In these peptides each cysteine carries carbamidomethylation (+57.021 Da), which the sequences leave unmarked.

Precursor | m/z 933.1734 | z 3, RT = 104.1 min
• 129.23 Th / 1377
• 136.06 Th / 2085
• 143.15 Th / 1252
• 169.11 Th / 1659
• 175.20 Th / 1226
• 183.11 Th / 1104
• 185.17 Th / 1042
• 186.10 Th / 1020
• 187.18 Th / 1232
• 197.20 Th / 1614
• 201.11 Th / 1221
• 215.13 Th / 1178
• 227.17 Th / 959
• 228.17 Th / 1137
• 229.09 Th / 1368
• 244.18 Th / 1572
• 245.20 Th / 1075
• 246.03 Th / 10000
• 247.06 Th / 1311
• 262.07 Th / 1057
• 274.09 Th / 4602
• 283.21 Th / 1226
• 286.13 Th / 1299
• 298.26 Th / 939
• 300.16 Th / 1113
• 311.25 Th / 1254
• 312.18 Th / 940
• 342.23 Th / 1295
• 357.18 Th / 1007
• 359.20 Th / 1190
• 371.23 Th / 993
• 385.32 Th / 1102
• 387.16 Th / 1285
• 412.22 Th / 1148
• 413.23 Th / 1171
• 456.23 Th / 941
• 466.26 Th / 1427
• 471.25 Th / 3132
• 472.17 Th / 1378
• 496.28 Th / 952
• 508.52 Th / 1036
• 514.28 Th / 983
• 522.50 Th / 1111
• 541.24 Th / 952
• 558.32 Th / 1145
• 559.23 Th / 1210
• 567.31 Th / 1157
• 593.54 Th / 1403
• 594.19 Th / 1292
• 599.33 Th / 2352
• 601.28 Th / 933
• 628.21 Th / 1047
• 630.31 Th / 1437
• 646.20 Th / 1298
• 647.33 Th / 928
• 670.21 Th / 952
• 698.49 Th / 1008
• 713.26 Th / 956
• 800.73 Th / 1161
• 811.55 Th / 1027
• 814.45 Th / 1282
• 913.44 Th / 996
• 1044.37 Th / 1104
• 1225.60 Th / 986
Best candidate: CIIDSSGDALTAALALGDIELVKPNLK [high]
Monoisotopic mass: 2796.4943 Da
Error: +1.5 ppm
Intensity explained: 32%
Bond coverage: 8 of 26
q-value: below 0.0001
Residues the ladder does not order: C1-I2, D4-A13, L14-L16, G17-E20, P24-K27
Fragment matches: 246.03 [a2], 274.09 [b2], 300.16 [y5(2+)], 357.18 [y3-17], 359.20 [a3], 387.16 [b3], 471.25 [y4], 508.52 [y14(3+)], 599.33 [y5], 698.49 [y6], 811.55 [y7], 1225.60 [y11]

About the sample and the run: organism=Salmonella phage SPN3US. Sample conditions: material: cells; medium: M9CA medium with glucose. Peptides were produced with trypsin as the protease. The data come from Orbitrap Fusion Lumos. Fragment masses are of low resolution, good to about 0.5 m/z.